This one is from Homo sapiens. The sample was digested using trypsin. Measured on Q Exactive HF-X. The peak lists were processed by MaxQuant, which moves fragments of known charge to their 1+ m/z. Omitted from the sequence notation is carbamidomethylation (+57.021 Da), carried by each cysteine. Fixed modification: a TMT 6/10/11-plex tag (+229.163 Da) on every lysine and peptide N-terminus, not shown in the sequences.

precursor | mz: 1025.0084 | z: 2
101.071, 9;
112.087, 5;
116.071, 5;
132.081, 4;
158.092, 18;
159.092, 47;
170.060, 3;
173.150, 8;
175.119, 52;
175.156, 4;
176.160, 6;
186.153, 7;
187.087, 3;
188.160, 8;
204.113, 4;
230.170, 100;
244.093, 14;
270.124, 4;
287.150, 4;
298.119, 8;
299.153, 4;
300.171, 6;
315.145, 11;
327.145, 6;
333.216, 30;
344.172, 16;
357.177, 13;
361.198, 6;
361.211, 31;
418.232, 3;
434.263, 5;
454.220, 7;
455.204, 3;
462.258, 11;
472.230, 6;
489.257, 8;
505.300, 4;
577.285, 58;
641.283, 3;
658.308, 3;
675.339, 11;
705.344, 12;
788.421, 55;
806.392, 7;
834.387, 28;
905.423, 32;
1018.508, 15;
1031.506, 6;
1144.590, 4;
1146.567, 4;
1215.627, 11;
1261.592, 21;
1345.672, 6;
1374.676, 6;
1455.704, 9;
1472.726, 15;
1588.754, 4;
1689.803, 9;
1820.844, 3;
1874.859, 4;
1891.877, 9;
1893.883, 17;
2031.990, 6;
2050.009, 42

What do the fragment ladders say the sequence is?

At charge 2+, a precursor m/z of 1025.0084 gives a neutral mass of 2048.002 Da.

y ladder from the C-terminus, baseline water + proton = 19.018:
y1 175.119: +156.101 = R
y2 361.198: +186.079 = W
y3 489.257: +128.059 = Q
y4 675.339: +186.082 = W
y5 788.421: +113.082 = L/I
y7 1031.506: +243.085 = a gap that could be D + Q, or E + N, or G + W
y8 1144.590: +113.084 = L/I
y9 1215.627: +71.037 = A
y11 1472.726: +257.099 = a gap that could be A + W, or C(+57.02) + P, or E + Q
Remaining mass between the last y ion and MH+: 576.28 = a gap of unknown composition

b ladder from the N-terminus, baseline proton = 1.007:
b1 361.211: +360.204 = M with the terminal +229.16
b2 462.258: +101.047 = T
b3 577.285: +115.027 = D
b4 705.344: +128.059 = Q
b5 834.387: +129.043 = E
b6 905.423: +71.036 = A
b7 1018.508: +113.085 = L/I
b8 1146.567: +128.059 = Q
b9 1261.592: +115.025 = D
b10 1374.676: +113.084 = L/I

Matched to MTDQEAIQDLWQWR, 2047.999 Da calc. The masses do not tell L from I, so that choice is not read from the ladders.

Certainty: almost certain, 99%
Fragment annotation: y1 175.119; y2 361.198; y3 489.257; y4 675.339; y5 788.421; y7 1031.506; y8 1144.590; y9 1215.627; y11 1472.726; b1 361.211; b2 462.258; b3 577.285; b4 705.344; b5 834.387; b6 905.423; b7 1018.508; b8 1146.567; b9 1261.592; b10 1374.676; y1-NH3 158.092; y2-NH3 344.172; y3-NH3 472.230; y4-NH3 658.308; y11-NH3 1455.704; a1 333.216; a2 434.263; a5 806.392; internal DQ 244.093; internal WQ-CO 287.150; internal LW 300.171; internal WQ 315.145; internal IQD 357.177; Imm-Q 101.071; Imm-R-NH3 112.087; Imm-W 159.092; cleaved tag 230.170